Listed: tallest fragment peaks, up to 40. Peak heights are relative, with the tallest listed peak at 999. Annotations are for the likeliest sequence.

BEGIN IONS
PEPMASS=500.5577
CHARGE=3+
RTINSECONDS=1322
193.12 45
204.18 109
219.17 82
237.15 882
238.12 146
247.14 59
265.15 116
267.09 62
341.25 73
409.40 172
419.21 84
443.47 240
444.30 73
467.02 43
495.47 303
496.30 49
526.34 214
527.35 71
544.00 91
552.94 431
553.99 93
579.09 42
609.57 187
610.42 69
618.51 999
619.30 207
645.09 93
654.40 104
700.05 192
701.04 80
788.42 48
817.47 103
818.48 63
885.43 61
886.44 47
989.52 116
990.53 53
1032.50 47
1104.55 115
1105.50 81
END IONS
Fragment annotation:
y2	204.18
y3	341.25
y5	526.34
y6	654.40
y6^3	219.17
y7	817.47
y7^2	409.40
y9	989.52
y9^2	495.47
y10	1104.55
y10^2	552.94
y11^2	618.51
y12^2	700.05
b2	265.15
y10-18^2	544.00
b2-18	247.14
a2	237.15
y5 iso1	527.35
y7 iso1	818.48
y9 iso1	990.53
y10 iso1	1105.50
Best hit: TYMDGDYKGQHGK
Confidence: 0.99
Modifications: none; Theoretical neutral mass: 1498.6511 Da; Explained intensity: 72%; Bond coverage: 9 of 12; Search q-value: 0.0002; Neutral mass: 1498.651 Da; Stretches of unproven order: G5-D6, G9-Q10, G12-K13

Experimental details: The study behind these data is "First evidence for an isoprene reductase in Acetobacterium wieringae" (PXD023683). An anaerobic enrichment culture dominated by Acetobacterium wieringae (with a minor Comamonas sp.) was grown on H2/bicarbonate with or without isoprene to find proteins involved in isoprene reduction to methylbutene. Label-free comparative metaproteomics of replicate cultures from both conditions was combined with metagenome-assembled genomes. Sample details: organism: enrichment culture (Acetobacterium wieringae and Comamonas sp.); material: cells; medium: H2/bicarbonate minimal medium; treatment: no isoprene; time: 10 days. enzyme=trypsin. Setup: Orbitrap Fusion Lumos, HCD. Fragment m/z values are accurate only to about 0.5.